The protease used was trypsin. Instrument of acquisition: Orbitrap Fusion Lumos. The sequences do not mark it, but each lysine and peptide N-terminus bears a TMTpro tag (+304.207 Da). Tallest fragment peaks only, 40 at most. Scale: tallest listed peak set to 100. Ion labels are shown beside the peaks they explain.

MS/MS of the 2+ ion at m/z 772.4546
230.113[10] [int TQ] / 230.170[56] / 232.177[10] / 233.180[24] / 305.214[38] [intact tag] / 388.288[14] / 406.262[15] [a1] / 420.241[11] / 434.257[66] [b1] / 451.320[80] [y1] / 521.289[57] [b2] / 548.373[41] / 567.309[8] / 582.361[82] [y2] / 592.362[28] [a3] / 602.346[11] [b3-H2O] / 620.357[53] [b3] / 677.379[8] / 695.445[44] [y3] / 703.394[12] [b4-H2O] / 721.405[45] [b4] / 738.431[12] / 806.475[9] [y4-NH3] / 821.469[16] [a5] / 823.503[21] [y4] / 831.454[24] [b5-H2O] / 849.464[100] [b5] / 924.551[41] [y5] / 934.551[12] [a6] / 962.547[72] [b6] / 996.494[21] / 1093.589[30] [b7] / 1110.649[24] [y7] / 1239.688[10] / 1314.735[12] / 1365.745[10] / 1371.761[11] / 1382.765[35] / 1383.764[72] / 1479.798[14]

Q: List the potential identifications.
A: ESVTQIMK
Estimated probability: 0.99